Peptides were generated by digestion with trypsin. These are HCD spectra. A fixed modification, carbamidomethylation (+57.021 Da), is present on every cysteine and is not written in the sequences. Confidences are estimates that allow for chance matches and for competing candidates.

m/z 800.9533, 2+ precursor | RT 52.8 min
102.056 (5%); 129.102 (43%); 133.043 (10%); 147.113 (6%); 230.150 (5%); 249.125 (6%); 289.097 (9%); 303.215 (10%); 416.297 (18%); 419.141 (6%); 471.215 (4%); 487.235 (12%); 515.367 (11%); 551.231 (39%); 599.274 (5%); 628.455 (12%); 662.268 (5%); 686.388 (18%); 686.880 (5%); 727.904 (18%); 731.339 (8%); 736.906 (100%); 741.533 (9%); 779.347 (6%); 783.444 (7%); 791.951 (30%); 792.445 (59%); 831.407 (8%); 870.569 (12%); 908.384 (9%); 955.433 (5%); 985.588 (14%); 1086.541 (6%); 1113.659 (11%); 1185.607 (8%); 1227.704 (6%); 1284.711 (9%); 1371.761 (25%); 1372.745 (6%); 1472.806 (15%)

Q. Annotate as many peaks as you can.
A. 102.056 E immonium, 129.102 y1-H2O, 147.113 y1, 230.150 b2, 303.215 y2, 416.297 y3, 471.215 b5-NH3, 487.235 b9²⁺, 515.367 y4, 599.274 b6-NH3, 628.455 y5, 686.388 y12²⁺, 727.904 b13²⁺, 731.339 b7, 736.906 y13²⁺, 741.533 y6, 791.951 p-H2O²⁺, 792.445 p-NH3²⁺, 870.569 y7, 955.433 b9-H2O, 985.588 y8, 1086.541 b10, 1113.659 y9, 1185.607 b11, 1227.704 y10, 1284.711 y11, 1371.761 y12, 1472.806 y13

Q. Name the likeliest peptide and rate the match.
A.
  KTSGNQDEILVIRK [99%]

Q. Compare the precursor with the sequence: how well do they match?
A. The theoretical m/z is 800.9545, which gives an error of -1.5 ppm.

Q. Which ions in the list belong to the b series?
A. b2, b7, b9, b10, b11 and b13.

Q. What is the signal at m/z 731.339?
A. The peak at m/z 731.339 is assigned to b7, which represents the first 7 residues (KTSGNQD), charge 1+.

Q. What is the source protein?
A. Dynamin-1 (DNM1, Q05193), residues 510 to 523.